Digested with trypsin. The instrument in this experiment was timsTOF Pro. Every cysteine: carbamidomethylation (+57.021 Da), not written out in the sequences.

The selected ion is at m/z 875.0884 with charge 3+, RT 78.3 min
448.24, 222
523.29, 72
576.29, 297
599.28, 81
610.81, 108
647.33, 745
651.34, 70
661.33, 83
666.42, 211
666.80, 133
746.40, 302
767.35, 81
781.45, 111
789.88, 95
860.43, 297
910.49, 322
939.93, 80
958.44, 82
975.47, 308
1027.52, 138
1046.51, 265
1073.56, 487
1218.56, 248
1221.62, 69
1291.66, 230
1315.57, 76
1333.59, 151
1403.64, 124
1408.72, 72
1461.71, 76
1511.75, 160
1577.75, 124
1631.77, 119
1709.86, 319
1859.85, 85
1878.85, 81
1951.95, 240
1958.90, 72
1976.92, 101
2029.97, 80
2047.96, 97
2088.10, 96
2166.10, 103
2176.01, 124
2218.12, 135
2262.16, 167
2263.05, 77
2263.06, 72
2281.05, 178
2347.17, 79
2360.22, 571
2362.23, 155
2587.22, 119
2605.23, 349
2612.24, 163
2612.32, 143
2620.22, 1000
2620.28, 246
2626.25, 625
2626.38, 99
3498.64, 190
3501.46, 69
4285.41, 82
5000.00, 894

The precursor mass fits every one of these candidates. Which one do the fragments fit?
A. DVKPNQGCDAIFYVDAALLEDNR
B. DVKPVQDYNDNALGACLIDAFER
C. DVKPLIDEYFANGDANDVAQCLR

C fits best. Per candidate, the matched b and y ions number 1 for A, 1 for B and 20 for C.

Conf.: high
Fragment matches: 647.33 is y5; 1073.56 is b9; 910.49 is b8; 975.47 is y8; 746.40 is y6; 576.29 is y4; 1046.51 is y9; 1218.56 is y11; 1291.66 is b11; 448.24 is y3; 666.42 is b6; 2281.05 is y20; 666.80 is y12²⁺; 1577.75 is b14; 2176.01 is b20; 1403.64 is y13; 1631.77 is b15-NH3; 781.45 is b7; 610.81 is b10²⁺; 1976.92 is b18; 2047.96 is b19; 1859.85 is b17-H2O; 958.44 is y8-NH3; 767.35 is y14-NH3²⁺; 2029.97 is b19-H2O; 2263.05 is y20-H2O; 1315.57 is y12-NH3; 1958.90 is b18-H2O